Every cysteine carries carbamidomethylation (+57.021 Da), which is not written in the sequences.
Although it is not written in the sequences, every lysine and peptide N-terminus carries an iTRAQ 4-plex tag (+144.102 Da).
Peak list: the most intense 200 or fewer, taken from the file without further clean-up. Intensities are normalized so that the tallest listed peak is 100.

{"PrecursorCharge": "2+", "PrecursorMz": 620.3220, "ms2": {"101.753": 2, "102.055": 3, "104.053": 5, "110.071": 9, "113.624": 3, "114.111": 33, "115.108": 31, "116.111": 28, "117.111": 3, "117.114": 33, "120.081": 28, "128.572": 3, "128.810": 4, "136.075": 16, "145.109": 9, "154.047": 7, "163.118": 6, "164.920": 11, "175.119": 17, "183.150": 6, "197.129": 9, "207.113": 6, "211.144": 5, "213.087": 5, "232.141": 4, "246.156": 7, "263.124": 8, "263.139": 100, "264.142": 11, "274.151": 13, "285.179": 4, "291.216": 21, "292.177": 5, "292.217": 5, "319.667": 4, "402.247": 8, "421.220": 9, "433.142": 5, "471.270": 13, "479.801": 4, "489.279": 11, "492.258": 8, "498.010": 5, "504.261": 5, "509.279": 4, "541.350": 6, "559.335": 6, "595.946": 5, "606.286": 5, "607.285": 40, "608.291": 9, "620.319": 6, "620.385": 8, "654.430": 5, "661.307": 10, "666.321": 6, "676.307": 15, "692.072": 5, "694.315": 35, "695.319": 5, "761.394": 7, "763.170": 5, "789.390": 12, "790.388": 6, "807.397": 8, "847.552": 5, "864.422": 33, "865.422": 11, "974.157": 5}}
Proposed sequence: EFADSLGIPF
Estimated probability: 0.99
Not ruled out: none in contention
PTMs: only the fixed ones
Elemental formula: C56[13C]3H86N11[15N]O17
Precursor mass error: -0.8 ppm
Share of listed intensity explained: 65%
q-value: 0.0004
Source protein: Ras-related protein Rab-1A (Rab1a, P62821)
Location: 141-150
Precursor neutral mass: 1238.629 Da
Termini: one end was not made by the enzyme
Order taken from the database: P9-F10
Assigned peaks: 102.055 is imm(E) | 114.111 is reporter | 115.108 is reporter | 116.111 is reporter | 117.111 is reporter | 117.114 is reporter | 120.081 is imm(F) | 145.109 is whole tag | 183.150 is internal IP-CO | 211.144 is internal IP | 246.156 is a1 | 263.139 is y2 | 264.142 is y2 iso1 | 274.151 is b1 | 421.220 is b2 | 492.258 is b3 | 607.285 is b4 | 608.291 is b4 iso1 | 620.319 is precursor^2 | 666.321 is a5 | 676.307 is b5-H2O | 694.315 is b5 | 695.319 is b5 iso1 | 789.390 is b6-H2O | 790.388 is b6-H2O iso1 | 807.397 is b6 | 864.422 is b7 | 865.422 is b7 iso1

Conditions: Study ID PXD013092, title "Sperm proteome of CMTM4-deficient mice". The sample was taken from Mus musculus. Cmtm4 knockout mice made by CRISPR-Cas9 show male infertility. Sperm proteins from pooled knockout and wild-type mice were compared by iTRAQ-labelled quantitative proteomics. Experimental condition: material: sperm; itraq mix: Cmtm4 knockout and wild type. The enzyme used for digestion was trypsin. Mass spectrometer: Q Exactive.